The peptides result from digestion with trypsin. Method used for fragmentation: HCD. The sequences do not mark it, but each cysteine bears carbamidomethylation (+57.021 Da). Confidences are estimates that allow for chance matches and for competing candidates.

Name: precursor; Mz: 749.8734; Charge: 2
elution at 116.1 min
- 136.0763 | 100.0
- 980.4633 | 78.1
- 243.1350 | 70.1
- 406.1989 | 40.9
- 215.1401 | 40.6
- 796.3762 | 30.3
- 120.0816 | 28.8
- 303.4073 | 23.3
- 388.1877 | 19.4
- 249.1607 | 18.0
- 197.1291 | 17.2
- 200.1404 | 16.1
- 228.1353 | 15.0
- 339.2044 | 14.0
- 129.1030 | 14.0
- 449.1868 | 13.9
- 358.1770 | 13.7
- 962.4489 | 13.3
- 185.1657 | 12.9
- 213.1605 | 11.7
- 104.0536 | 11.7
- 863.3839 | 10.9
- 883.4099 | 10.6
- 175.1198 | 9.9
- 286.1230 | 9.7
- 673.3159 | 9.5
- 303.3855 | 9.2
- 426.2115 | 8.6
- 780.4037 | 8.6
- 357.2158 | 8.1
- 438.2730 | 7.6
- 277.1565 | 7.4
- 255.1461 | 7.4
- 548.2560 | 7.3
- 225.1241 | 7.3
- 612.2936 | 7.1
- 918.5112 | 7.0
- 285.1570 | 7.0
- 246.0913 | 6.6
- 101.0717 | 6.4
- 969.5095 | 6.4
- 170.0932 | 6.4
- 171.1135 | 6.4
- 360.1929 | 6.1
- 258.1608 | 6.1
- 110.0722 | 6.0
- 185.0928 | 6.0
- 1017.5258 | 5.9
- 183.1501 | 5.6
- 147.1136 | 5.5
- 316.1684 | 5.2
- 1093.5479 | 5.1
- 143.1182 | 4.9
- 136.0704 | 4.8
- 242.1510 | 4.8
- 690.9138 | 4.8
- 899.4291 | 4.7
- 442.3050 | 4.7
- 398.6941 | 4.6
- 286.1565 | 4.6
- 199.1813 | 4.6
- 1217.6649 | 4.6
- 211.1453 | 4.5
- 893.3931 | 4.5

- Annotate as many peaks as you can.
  [(110.0722, "imm H"), (136.0763, "imm Y"), (183.1501, "IP-CO internal"), (185.0928, "PS internal"), (211.1453, "IP internal"), (215.1401, "a2"), (225.1241, "b2-H2O"), (243.1350, "b2"), (249.1607, "IY-CO internal"), (255.1461, "y2"), (277.1565, "IY internal"), (388.1877, "b3-H2O"), (398.6941, "y7++"), (406.1989, "b3"), (426.2115, "y4"), (612.2936, "y5"), (796.3762, "y7"), (883.4099, "y8"), (962.4489, "y9-H2O"), (980.4633, "y9"), (1093.5479, "y10")]

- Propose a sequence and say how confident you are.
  {"EIYIPSPSWGNHV": 0.99}

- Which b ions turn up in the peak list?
  b2 and b3.